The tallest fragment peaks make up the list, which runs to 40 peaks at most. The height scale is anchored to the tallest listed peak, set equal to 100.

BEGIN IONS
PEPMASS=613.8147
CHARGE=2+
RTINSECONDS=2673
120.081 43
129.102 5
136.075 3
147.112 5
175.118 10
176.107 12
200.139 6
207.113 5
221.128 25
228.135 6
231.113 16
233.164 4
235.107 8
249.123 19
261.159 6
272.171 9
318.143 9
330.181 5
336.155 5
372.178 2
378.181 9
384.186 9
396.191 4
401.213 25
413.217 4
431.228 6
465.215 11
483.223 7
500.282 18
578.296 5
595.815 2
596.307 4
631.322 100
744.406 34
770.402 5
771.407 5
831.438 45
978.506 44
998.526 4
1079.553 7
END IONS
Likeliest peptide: FTFSIMVPER
Reliability: firm
Mods: none
Theoretical neutral mass: 1225.6165 Da
Cleavages seen: 8 of 9
Observed mass: 1225.615 Da
Residues whose order the peaks leave open: P8-E9
Fragment matches: 120.081 imm F, 175.118 y1, 207.113 int(FS-28), 221.128 a2, 231.113 b2-18, 235.107 int(FS), 249.123 b2, 318.143 int(TFS-18), 336.155 int(TFS), 378.181 b3-18, 384.186 y3-17, 396.191 b3, 401.213 y3, 431.228 int(SIMV), 465.215 b4-18, 483.223 b4, 500.282 y4, 578.296 b5-18, 596.307 b5, 631.322 y5, 744.406 y6, 831.438 y7, 978.506 y8, 1079.553 y9

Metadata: Experimental condition: run type: standard; material: synthetic tryptic peptide pool. Acquisition: HCD on Orbitrap Fusion ETD. Origin: chemical peptide synthesis.